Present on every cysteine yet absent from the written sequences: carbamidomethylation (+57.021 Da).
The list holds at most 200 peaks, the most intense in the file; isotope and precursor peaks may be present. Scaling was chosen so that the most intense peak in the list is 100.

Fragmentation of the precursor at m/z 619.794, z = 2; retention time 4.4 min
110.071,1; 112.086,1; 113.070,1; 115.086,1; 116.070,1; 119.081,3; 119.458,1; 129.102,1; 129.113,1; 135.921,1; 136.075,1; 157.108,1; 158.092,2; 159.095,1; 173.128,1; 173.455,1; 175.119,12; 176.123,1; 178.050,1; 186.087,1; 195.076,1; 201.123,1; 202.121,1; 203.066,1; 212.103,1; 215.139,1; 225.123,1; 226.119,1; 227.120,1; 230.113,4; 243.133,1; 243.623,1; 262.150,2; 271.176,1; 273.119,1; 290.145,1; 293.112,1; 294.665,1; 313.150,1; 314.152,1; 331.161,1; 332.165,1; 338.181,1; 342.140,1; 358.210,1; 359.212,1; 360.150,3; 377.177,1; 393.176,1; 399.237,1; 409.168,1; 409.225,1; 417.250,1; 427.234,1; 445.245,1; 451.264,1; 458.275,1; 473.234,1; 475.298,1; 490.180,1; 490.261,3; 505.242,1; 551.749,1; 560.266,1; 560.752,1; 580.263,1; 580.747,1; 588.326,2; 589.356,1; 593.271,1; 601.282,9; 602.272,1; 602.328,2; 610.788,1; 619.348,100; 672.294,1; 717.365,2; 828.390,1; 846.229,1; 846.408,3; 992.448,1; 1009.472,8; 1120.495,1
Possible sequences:
1. TQYEEHIYR | 99%
Mods: none
Elemental formula: C55H79N15O18
Calculated mass: 1237.5728 Da
Share of listed intensity explained: 23%
Bond coverage: 7 of 8
Neutral mass: 1237.573 Da
Residues the ladder does not order: T1-Q2
Fragment annotation:
175.119,y1
338.181,y2
451.264,y3
588.326,y4
294.665,y4^2
717.365,y5
846.408,y6
1009.472,y7
505.242,y7^2
230.113,b2
393.176,b3
157.108,y1-18
158.092,y1-17
828.390,y6-18
992.448,y7-17
1120.495,y8-17
560.266,y8-18^2
560.752,y8-17^2
212.103,b2-18
202.121,a2
610.788,precursor-18^2
293.112,int. YE
110.071,imm H
112.086,imm R-17
129.113,imm R
136.075,imm Y
159.095,y1-17+i
176.123,y1+i

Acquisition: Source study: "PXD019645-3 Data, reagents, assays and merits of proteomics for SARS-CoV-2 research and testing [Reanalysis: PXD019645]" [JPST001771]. Sample conditions: material: cells. The proteins had been digested by trypsin. Acquisition was done on Orbitrap Fusion Lumos.